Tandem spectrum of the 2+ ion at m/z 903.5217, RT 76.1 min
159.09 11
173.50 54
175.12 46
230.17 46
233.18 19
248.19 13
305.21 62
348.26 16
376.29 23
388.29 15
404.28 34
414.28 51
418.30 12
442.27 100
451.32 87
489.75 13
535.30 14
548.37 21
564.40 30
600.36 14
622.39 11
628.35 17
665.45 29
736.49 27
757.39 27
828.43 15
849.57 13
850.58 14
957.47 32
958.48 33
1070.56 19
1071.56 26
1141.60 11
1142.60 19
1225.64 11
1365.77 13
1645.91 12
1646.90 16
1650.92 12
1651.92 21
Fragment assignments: y1 +K[TMTpro] (451.32) | y2 +L (564.40) | y3 +T (665.45) | y4 +A (736.49) | y5 +L (849.57) | b1 +[TMTpro]-H (442.27) | b2 +W (628.35) | b3 +E (757.39) | b4 +A (828.43) | b5 +E (957.47) | b6 +L (1070.56) | b7 +A (1141.60) | a1 (414.28) | a2 (600.36) | imm. W (159.09) | intact tag (305.21) | b5 M+1 (958.48)
Sequences that fit:
1. [TMTpro]-HWEAELATLK[TMTpro], 0.99
Molecular formula: C71[13C]14H134N16[15N]4O22; Theoretical neutral mass: 1805.0333 Da; Intensity explained: 55%; Protein match: Homer protein homolog 1 (Homer1, Q9Z214); Residues: 194-203; Observed mass: 1805.029 Da

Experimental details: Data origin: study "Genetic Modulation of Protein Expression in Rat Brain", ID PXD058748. The sample was taken from Rattus norvegicus. Protease used: trypsin. The instrument was Orbitrap Fusion, and the fragmentation method was HCD.